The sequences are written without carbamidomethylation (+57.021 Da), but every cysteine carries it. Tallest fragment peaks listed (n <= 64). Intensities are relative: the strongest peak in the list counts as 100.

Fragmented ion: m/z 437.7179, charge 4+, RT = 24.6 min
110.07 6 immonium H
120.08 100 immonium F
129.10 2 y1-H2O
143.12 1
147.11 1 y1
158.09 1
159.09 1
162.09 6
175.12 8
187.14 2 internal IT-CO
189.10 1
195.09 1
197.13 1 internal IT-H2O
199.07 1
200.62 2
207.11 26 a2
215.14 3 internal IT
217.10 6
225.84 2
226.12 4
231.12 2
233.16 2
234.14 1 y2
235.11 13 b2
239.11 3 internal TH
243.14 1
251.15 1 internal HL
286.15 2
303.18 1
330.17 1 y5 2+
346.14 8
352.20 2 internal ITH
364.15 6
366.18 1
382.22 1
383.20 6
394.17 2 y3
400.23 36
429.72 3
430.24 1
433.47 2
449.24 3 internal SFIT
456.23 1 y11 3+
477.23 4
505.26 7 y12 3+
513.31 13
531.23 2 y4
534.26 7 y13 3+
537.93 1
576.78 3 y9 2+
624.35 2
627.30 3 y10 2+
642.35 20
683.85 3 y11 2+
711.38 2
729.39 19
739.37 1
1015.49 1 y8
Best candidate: FSFITHLQDKHCSK
Conf.: 99%
Lower-ranked matches: none found
Elemental formula: C78H118N22O22S | Calculated monoisotopic mass: 1746.8512 Da | Explained intensity: 54% | Bonds covered: 11 of 13 | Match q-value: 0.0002 | Species: Homo sapiens | Order not shown by the fragments: L7-D9

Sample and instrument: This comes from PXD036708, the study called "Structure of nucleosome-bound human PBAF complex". The sample was prepared from Homo sapiens. Sample details: strain: Expi293F; material: purified recombinant PBAF complex bound to acetylated nucleosome; treatment: DSS cross-linking with ADP-BeF3. Proteins were digested with trypsin. Fragment spectra were generated by HCD and measured on Q Exactive.